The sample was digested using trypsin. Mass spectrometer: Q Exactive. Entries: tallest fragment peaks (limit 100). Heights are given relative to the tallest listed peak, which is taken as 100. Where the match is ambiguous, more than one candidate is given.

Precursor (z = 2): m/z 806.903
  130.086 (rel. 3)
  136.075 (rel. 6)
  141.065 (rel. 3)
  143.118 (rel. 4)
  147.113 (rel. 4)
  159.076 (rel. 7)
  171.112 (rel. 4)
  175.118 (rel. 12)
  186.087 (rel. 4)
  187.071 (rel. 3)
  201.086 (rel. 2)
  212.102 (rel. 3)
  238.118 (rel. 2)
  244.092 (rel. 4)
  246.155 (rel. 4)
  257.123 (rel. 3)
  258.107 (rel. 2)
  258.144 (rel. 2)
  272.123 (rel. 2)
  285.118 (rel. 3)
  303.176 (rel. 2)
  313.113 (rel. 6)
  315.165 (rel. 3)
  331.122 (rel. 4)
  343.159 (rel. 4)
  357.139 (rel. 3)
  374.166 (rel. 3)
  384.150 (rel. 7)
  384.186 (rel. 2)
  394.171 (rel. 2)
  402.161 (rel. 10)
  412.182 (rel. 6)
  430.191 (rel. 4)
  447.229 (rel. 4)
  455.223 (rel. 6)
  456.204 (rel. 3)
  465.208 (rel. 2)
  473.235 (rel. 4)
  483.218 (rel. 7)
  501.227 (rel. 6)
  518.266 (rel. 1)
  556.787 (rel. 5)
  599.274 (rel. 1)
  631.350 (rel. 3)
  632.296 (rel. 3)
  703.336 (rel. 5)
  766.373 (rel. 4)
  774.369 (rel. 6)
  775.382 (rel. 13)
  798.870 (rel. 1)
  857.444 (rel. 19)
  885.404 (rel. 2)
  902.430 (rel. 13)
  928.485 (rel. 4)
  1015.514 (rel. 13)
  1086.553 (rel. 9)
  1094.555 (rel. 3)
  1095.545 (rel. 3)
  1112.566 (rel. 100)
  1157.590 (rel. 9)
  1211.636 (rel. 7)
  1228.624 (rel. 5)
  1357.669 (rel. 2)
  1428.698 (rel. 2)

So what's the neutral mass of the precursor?
In daltons, 1611.791, from (m/z − 1.00728) × 2.

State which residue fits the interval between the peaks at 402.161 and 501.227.
Observed 99.066, residue mass 99.068, matched to valine (V).

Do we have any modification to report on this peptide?
Yes, it bears deamidation on N4.

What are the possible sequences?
{"ASGN(+0.98)AVPSAPELAGGTGR": "firm, 98%"}

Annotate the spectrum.
b2-H2O	141.065
AV-CO internal	143.118
b2	159.076
AV internal	171.112
y1	175.118
AGG internal	186.087
N(+0.98)A internal	187.071
GN(+0.98)A internal	244.092
b4-H2O	313.113
b4	331.122
GN(+0.98)AV internal	343.159
a5	374.166
b5-H2O	384.150
b5	402.161
y5	447.229
a6	473.235
b6-H2O	483.218
b6	501.227
y6	518.266
y12++	556.787
y7	631.350
y9	857.444
y10	928.485
y11	1015.514
y12-H2O	1094.555
y12	1112.566
y13	1211.636

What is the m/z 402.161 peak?
The ion observed at m/z 402.161 is b5. It represents the first 5 residues (ASGNA), charge 1+.